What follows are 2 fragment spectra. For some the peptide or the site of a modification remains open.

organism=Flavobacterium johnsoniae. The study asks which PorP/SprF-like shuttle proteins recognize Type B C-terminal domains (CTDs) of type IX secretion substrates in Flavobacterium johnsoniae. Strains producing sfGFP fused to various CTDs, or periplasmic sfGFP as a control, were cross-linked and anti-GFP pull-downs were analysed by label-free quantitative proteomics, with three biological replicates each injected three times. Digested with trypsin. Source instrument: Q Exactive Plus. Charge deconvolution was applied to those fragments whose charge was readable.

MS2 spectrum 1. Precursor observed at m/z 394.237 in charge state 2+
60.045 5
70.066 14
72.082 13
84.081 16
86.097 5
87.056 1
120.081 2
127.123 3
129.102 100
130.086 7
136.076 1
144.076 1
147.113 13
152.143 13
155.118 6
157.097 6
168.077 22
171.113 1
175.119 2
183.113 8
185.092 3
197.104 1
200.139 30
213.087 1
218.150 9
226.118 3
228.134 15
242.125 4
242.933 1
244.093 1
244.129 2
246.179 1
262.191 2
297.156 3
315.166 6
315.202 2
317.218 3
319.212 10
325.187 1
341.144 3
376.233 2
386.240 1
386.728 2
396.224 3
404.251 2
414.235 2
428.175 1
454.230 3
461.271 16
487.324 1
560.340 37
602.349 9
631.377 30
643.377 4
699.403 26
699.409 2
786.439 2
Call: [Carbamidomethyl]-VAVGSVAK (prob. 0.85)
Bonds covered: 7 of 7 | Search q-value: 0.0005
Assignments: 60.045 immonium S, 72.082 immonium V, 84.081 immonium K-17, 129.102 a1, 130.086 y1-17, 147.113 y1, 157.097 b1, 171.113 AV internal, 200.139 a2, 218.150 y2, 226.118 VGS-18 internal, 228.134 b2, 244.129 VGS internal, 315.166 AVGS internal, 317.218 y3, 386.240 y4-18, 404.251 y4, 461.271 y5, 560.340 y6, 631.377 y7

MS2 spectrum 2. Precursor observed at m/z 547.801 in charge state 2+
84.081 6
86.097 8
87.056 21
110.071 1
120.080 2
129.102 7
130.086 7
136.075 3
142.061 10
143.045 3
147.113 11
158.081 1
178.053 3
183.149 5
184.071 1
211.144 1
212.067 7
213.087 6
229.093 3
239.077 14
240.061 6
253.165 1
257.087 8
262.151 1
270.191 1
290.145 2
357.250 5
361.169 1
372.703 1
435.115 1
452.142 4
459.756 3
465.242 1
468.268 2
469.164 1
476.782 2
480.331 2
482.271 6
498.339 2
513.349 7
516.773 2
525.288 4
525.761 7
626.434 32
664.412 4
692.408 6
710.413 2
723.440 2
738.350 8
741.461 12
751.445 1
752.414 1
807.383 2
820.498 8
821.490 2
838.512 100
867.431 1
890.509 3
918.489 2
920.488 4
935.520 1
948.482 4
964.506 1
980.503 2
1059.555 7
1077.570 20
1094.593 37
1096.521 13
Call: [Formyl]-NNPDLRPIK (prob. 0.65)
Assignments: 84.081 immonium K-17, 86.097 immonium L/I, 87.056 immonium N, 129.102 y1-18, 130.086 y1-17, 143.045 b1, 147.113 y1, 183.149 PI-28 internal, 211.144 PI internal, 213.087 PD internal, 229.093 a2, 239.077 b2-18, 240.061 b2-17, 257.087 b2, 270.191 LR internal, 357.250 y3, 361.169 b6-17^2, 452.142 b4-17, 468.268 y8-17^2, 469.164 b4, 476.782 y8^2, 480.331 LRPI internal, 482.271 PDLR internal, 513.349 y4, 626.434 y5, 692.408 PDLRPI internal, 738.350 b6, 741.461 y6, 820.498 y7-18, 821.490 y7-17, 838.512 y7, 920.488 a8, 948.482 b8, 1094.593 parent